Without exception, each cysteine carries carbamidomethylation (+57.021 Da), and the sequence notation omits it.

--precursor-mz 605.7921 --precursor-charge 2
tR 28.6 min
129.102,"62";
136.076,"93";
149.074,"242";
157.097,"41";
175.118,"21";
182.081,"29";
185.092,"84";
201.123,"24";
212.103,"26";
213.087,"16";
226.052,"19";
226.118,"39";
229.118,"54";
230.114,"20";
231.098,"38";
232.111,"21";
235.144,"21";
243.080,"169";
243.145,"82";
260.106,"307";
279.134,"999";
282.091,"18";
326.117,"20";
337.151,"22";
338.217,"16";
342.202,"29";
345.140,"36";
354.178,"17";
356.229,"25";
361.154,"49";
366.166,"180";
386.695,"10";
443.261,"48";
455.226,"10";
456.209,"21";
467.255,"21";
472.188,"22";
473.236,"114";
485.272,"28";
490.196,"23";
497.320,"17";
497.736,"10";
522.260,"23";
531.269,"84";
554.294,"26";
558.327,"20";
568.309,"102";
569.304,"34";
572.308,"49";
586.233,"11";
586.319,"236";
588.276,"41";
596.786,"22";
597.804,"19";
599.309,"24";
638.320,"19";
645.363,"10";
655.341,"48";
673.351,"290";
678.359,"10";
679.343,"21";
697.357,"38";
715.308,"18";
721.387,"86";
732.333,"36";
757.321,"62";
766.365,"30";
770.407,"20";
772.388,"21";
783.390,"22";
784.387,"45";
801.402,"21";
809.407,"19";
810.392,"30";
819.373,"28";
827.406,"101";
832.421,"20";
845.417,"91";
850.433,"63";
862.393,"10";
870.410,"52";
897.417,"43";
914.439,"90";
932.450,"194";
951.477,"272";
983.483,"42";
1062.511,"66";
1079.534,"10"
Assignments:
y1 +Y 182.08
y2 +P 279.13
y3 +S 366.17
y6 +NKI 721.39
y7 +E 850.43
y8 +T 951.48
y9 +Q 1079.53
b2 +MQ 260.11
b3 +T 361.15
b4 +E 490.20
b6 +NK 732.33
b7 +I 845.42
b8 +S 932.45
y7-H2O 832.42
y9-NH3 1062.51
y9-H2O^2 531.27
b2-NH3 243.08
b4-H2O 472.19
b5-H2O 586.23
b6-NH3 715.31
b7-H2O 827.41
b8-H2O 914.44
a2 232.11
p-H2O^2 596.79
int. SP-CO 157.10
int. SP 185.09
int. IS 201.12
int. QT-H2O 212.10
int. TE-H2O 213.09
int. QT 230.11
int. TE 231.10
int. NK 243.15
int. TEN 345.14
int. NKI 356.23
int. NKIS 443.26
int. TENK 473.24
int. ENKI 485.27
Y immonium 136.08
Rank 1: MQTENKISPY
Estimated confidence: 0.99
Monoisotopic mass: 1209.5700 Da
Precursor mass error: -0.3 ppm
Protein match: SAGA-associated factor 29 (SGF29, Q96ES7)
Protein positions: 45-54
Precursor neutral mass: 1209.570 Da

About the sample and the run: Species: Homo sapiens. The fragmentation method was HCD.